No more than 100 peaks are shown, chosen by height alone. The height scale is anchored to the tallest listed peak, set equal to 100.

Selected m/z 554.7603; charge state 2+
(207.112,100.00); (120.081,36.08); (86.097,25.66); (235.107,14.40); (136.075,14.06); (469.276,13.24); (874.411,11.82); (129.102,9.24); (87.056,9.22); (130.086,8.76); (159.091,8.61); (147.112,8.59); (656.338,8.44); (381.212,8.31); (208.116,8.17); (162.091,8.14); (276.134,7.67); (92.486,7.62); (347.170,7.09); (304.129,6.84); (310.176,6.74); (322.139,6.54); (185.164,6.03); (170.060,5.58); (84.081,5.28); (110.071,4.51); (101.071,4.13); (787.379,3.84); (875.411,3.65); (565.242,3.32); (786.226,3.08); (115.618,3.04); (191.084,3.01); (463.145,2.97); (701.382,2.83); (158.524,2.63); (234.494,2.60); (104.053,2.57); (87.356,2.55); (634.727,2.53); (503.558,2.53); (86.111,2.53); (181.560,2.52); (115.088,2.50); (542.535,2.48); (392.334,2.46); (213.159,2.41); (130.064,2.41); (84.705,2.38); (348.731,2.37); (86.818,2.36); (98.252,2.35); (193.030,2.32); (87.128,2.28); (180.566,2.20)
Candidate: SFSMFQAYK
Confidence: 0.99
Theoretical neutral mass: 1107.5059 Da
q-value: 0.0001
Observed mass: 1107.506 Da
Annotation: a2+ at 207.112, imm. F at 120.081, b2+ at 235.107, imm. Y at 136.075, y7+ at 874.411, y1-H2O+ at 129.102, y1-NH3+ at 130.086, y1+ at 147.112, y5+ at 656.338, y3+ at 381.212, a2+ iso1 at 208.116, int. FQ at 276.134, int. FQA at 347.170, b3-H2O+ at 304.129, y2+ at 310.176, b3+ at 322.139, imm. K-NH3 at 84.081, imm. Q at 101.071, y6+ at 787.379, y7+ iso1 at 875.411, imm. M at 104.053

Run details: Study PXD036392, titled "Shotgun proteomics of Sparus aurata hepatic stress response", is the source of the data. The sample was sourced from Sparus aurata. Experimental condition: material: liver; trial: net handling; time: 45 days. Proteins were cut into peptides with trypsin. The instrument used was Q Exactive.